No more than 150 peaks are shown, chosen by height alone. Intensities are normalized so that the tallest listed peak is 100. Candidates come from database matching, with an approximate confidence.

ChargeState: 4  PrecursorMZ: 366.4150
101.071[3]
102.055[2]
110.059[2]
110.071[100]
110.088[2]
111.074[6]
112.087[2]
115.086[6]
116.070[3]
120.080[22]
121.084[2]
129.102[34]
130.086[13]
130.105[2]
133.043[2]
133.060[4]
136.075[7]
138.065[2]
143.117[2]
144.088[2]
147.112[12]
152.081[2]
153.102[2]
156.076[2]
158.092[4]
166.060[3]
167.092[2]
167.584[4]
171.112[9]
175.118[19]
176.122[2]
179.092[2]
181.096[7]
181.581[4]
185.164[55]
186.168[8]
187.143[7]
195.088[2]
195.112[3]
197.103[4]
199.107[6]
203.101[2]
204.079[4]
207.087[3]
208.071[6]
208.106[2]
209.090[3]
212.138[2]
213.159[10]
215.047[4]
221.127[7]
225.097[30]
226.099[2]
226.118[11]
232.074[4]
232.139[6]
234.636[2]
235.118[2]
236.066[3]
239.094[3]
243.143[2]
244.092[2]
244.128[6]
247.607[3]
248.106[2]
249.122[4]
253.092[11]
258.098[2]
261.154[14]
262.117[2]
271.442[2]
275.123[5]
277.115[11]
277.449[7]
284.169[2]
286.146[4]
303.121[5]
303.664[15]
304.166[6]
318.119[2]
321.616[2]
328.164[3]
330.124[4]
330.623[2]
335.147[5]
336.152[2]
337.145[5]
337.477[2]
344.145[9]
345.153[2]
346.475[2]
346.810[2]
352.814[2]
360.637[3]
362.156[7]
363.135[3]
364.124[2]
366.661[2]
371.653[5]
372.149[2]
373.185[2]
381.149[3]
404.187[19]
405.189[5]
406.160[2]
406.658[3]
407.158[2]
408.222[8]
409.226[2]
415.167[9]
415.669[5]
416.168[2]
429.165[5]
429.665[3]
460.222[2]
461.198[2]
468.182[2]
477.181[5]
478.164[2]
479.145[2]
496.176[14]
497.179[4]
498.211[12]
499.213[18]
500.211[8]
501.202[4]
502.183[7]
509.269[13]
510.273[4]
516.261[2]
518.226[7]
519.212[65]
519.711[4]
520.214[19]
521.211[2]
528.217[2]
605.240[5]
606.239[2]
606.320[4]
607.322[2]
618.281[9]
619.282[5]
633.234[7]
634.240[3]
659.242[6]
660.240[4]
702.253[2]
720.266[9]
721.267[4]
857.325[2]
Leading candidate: SHHDQDHPTFNK
Confidence: 0.99
PTMs: none | Elemental formula: C62H87N21O21 | Calculated mass: 1461.6385 Da | Precursor error: -5.2 ppm | Species: Homo sapiens | Termini: one end was not made by the enzyme | Residues whose order the peaks leave open: S1-H2
Peak assignments:
101.071: immonium Q
110.071: immonium H
111.074: immonium H M+1
120.080: immonium F
121.084: immonium F M+1
129.102: y1-H2O
130.086: y1-NH3
130.105: y1-H2O M+1
147.112: y1
171.112: internal-PT-CO
181.096: internal-PT-H2O
181.581: b3++
197.103: a2
199.107: internal-PT
207.087: b2-H2O
221.127: internal-TF-CO
225.097: b2
226.099: b2 M+1
235.118: internal-HP
239.094: b4++
243.143: y2-H2O
244.092: internal-DQ
244.128: y2-NH3
249.122: internal-TF
253.092: internal-HD
261.154: y2
262.117: internal-FN
275.123: internal-HH
303.121: b5++
303.664: y5++
304.166: y5++ M+1
344.145: b3-H2O
360.637: b6++
362.156: b3
381.149: internal-HDQ
408.222: y3
409.226: y3 M+1
429.165: b7++
429.665: b7++ M+1
477.181: b4
496.176: internal-HDQD
497.179: internal-HDQD M+1
509.269: y4
510.273: y4 M+1
519.212: b9-H2O++
519.711: b9-H2O++ M+1
528.217: b9++
605.240: b5
606.239: b5 M+1
606.320: y5
607.322: y5 M+1
702.253: b6-H2O
720.266: b6
721.267: b6 M+1
857.325: b7

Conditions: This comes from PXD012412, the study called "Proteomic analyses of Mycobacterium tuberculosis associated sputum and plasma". The study covers Mycobacterium tuberculosis and Homo sapiens. Sample details: extract: FASP tryptic digest. Cleavage enzyme: trypsin. Instrument: Q Exactive, HCD.